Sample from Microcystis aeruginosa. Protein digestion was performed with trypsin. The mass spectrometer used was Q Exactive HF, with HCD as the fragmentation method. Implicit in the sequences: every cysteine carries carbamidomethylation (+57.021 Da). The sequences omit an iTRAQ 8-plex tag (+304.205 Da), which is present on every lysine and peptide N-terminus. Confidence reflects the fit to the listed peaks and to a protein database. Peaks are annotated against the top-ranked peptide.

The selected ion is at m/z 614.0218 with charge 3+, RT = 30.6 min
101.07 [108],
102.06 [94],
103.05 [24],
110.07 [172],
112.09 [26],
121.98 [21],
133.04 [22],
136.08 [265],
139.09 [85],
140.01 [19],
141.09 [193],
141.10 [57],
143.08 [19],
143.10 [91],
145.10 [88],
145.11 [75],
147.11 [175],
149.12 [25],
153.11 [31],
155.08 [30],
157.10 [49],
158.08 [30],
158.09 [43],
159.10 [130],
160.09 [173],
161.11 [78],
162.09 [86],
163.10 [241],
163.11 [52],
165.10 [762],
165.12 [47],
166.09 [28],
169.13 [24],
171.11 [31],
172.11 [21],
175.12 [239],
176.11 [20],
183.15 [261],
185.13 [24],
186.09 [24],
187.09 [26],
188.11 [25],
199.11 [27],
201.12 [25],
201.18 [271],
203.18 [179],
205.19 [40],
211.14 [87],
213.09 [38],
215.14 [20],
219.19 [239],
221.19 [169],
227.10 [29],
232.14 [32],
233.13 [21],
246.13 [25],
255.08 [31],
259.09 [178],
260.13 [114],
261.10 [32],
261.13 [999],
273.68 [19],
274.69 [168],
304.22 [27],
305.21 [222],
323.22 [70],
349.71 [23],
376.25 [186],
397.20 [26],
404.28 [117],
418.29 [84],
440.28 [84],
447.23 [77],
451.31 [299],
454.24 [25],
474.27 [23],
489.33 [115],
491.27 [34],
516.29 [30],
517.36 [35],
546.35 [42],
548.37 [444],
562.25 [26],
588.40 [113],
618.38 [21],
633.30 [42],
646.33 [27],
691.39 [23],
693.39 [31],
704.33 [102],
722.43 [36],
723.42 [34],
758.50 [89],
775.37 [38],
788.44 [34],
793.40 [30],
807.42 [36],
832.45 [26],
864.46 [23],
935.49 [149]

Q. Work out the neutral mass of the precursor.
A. 1839.044 Da, i.e. (m/z − 1.00728) × 3.

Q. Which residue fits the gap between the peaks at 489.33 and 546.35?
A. Delta = 57.02; match: glycine (G) (residue mass 57.02).

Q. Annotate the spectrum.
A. 548.37 [y2]; 451.31 [y1]; 305.21 [cleaved tag]; 376.25 [b1]; 274.69 [y2++]; 935.49 [b7]; 489.33 [b2]; 758.50 [y4]; 546.35 [b3]; 807.42 [b5]; 133.04 [imm C(cam)]

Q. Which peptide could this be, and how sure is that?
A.
- AIGCTAGFPLPK, probability 99%

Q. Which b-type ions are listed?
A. b1, b2, b3, b5 and b7.